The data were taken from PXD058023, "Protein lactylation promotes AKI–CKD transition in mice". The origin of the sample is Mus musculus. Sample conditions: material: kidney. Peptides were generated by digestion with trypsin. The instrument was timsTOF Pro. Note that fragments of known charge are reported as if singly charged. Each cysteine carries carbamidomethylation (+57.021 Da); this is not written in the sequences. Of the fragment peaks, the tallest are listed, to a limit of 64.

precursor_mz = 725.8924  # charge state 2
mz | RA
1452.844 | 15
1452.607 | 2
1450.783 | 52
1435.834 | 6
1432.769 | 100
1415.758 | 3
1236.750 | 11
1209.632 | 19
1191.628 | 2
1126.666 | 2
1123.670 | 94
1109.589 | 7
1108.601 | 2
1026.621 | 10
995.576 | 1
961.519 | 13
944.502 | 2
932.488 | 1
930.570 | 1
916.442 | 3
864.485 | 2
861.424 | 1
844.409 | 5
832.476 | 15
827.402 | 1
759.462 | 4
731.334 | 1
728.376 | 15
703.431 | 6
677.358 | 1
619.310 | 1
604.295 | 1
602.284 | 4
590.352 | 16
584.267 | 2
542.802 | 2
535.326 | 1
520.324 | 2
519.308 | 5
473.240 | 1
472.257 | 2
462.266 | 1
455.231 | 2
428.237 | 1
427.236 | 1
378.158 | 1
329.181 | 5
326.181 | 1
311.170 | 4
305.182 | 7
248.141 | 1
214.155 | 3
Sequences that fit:
1. QLTFEEIAK[+86.0368]SAK	90%
Modifications: hydroxyisobutyrylation on K9
Error: -0.9 ppm
Matched intensity: 34%
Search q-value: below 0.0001
Source protein: 26S proteasome non-ATPase regulatory subunit 13 (Psmd13, Q9WVJ2)
Taxon: Mus musculus
Neutral mass: 1449.770 Da
Stretches of unproven order: Q1-L2, S10-K12
Ions assigned: y(3) at 305.182; y(4) at 519.308; y(5) at 590.352; y(6) at 703.431; y(7) at 832.476; y(8) at 961.519; y(9) at 1108.601; y(10) at 1209.632; b(5) at 619.310; b(7) at 861.424; b(8) at 932.488; y(8)-NH3 at 944.502; y(10)-H2O at 1191.628; b(4)-H2O at 472.257; b(4)-NH3 at 473.240; b(5)-NH3 at 602.284; b(6)-NH3 at 731.334; b(7)-NH3 at 844.409; a(2) at 214.155; precursor at 1450.783